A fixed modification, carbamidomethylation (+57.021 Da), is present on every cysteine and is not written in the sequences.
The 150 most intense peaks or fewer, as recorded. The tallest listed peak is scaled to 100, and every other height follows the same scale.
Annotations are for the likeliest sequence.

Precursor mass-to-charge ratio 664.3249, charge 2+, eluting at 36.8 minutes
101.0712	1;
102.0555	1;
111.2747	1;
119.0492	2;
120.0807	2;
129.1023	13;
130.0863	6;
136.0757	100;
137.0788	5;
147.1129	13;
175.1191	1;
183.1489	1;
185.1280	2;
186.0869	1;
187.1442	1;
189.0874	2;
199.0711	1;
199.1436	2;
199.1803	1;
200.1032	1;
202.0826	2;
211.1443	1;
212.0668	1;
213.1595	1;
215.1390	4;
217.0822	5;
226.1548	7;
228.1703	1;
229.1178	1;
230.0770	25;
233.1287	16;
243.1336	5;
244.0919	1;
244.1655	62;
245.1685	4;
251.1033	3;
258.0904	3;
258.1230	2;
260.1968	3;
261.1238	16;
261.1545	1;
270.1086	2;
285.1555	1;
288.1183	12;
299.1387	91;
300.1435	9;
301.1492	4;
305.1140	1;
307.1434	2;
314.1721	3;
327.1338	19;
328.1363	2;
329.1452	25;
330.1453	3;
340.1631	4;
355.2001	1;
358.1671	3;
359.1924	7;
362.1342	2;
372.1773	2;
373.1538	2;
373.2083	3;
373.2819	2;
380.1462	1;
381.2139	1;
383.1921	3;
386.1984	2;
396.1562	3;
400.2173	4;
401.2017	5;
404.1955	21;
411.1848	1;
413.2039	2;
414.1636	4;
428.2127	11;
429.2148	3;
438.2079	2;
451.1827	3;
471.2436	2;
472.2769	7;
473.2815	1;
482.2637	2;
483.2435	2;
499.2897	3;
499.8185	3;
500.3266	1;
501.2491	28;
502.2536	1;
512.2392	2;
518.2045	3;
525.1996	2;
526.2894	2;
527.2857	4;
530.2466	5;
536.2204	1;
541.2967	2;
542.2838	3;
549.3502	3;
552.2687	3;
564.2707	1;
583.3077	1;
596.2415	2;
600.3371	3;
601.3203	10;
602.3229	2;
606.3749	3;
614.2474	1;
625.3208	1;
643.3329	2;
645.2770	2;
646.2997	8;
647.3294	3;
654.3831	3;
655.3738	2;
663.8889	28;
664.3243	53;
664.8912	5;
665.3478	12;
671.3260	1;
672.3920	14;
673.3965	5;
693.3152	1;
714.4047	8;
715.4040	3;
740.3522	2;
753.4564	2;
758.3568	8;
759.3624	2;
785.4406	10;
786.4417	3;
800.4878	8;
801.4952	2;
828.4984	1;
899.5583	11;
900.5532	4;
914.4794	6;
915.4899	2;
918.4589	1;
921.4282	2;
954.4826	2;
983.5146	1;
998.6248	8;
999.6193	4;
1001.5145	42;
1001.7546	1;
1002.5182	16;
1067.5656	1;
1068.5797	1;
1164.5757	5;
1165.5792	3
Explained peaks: 147.11 is y1, 244.17 is y2, 359.19 is y3, 472.28 is y4, 601.32 is y5, 714.40 is y6, 785.44 is y7, 914.48 is y8, 1001.51 is y9, 1164.58 is y10, 327.13 is b2, 414.16 is b3, 614.25 is b5, 129.10 is y1-H2O, 130.09 is y1-NH3, 226.15 is y2-H2O, 583.31 is y5-H2O, 396.16 is b3-H2O, 525.20 is b4-H2O, 299.14 is a2, 664.32 is prec 2+, 185.13 is int AI, 189.09 is int SE-CO, 199.07 is int SE-H2O, 215.14 is int IE-CO, 217.08 is int SE, 229.12 is int LD, 243.13 is int IE, 251.10 is int YS, 270.11 is int SEA-H2O, 288.12 is int SEA, 314.17 is int EAI, 362.13 is int YSE-H2O, 380.15 is int YSE, 401.20 is int SEAI, 451.18 is int YSEA, 471.24 is int IELD, 102.06 is imm E, 136.08 is imm Y, 137.08 is imm Y isotope, 245.17 is y2 isotope, 300.14 is a2 isotope, 328.14 is b2 isotope, 473.28 is y4 isotope, 602.32 is y5 isotope, 715.40 is y6 isotope, 786.44 is y7 isotope, 915.49 is y8 isotope, 1002.52 is y9 isotope, 1165.58 is y10 isotope
First choice: YYSEAIELDPK
ID confidence: 0.99
PTMs: none
Calculated mass: 1326.6343 Da
Share of listed intensity explained: 58%
Bond coverage: 10 of 10
Protein: Stress-induced-phosphoprotein 1 (PSYICH_LOCUS12212, A0A9P0D9B6)
Species: Psylliodes chrysocephalus
Precursor neutral mass: 1326.635 Da
Residues the ladder does not order: none
Probably mixed in: DNVVVKPSDLIK, 2+, precursor 663.89. Ions: 230.08 is b2, 260.20 is y2, 329.15 is b3, 373.28 is y3, 428.21 is b4, 527.29 is b5, 655.37 is b6, 672.39 is y6, 800.49 is y7, 899.56 is y8, 954.48 is b9, 998.62 is y9, 1067.57 is b10

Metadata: Source organism: Psylliodes chrysocephalus. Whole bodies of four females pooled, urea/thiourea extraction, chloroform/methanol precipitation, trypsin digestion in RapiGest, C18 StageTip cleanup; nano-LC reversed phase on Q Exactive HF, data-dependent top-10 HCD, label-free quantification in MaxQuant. Sample conditions: material: whole body, adult females (pool of 4). The protein sample was treated with trypsin for digestion. The peptide ions were fragmented by HCD.